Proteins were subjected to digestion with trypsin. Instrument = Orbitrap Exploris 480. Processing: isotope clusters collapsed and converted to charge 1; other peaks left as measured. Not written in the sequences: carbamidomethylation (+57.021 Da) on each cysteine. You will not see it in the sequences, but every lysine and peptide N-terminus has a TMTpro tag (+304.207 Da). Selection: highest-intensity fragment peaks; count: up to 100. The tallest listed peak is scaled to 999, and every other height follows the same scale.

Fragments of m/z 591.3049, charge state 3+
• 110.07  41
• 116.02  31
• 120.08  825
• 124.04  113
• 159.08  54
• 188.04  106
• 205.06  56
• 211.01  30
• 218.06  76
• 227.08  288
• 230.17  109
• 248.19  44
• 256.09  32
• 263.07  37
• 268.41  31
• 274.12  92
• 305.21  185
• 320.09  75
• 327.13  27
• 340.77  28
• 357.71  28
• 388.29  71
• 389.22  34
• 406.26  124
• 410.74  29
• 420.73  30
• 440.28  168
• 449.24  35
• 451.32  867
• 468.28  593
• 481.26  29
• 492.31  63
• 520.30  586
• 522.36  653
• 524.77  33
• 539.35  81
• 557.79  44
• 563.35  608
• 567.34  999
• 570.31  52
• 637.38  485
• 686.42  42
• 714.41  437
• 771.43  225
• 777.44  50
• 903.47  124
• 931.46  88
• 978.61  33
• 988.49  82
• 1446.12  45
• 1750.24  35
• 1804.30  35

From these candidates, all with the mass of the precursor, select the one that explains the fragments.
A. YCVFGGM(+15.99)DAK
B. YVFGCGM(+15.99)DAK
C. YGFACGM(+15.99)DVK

Choice B (YVFGCGM(+15.99)DAK).

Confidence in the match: 0.99
Fragment ions:
ion	m/z
immonium F	120.08
int(GM(+15.99))	205.06
int(GC)	218.06
int(M(+15.99)D)	263.07
tag ion	305.21
int(GM(+15.99)D)	320.09
a1	440.28
y1	451.32
b1	468.28
y2	522.36
a2	539.35
b2	567.34
y3	637.38
a3	686.42
b3	714.41
b4	771.43
y5-CH4SO	777.44
a5	903.47
b5	931.46
b6	988.49